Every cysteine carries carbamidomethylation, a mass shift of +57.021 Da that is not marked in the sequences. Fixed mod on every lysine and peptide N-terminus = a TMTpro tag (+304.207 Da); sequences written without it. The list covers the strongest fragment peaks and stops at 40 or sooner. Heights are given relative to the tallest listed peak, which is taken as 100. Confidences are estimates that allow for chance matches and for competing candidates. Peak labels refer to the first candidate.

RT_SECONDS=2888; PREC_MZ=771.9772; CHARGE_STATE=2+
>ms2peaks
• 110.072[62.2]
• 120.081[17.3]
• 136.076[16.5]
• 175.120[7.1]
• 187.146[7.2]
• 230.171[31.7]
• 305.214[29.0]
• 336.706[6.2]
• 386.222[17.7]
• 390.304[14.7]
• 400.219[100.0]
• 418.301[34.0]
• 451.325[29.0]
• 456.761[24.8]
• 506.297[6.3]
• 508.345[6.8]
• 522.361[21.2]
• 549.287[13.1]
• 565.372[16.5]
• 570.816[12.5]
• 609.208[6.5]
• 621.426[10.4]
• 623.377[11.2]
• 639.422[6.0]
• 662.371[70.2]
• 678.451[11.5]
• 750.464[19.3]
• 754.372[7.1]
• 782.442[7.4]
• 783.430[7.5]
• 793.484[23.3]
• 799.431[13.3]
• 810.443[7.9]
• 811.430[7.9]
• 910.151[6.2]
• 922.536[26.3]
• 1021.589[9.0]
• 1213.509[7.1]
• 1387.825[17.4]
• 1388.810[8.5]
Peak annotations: {"451.325": "y1", "522.361": "y2", "621.426": "y3", "750.464": "y4", "418.301": "b1", "565.372": "b2", "678.451": "b3", "793.484": "b4", "922.536": "b5", "1021.589": "b6", "390.304": "a1", "120.081": "imm(F)", "305.214": "cleaved tag"}
Interpretation: LFLDEVAK [0.99]
Molecular formula: C60[13C]14H121N11[15N]4O19
Precursor mass error: +5.5 ppm
Share of listed intensity explained: 35%
Cleavages seen: 7 of 7
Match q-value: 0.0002
Precursor neutral mass: 1541.940 Da
Residues whose order the peaks leave open: none

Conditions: The sample comes from Mus musculus. Sample details: material: medial prefrontal cortex. The proteins were cleaved with trypsin. Note that the instrument was Orbitrap Fusion Lumos.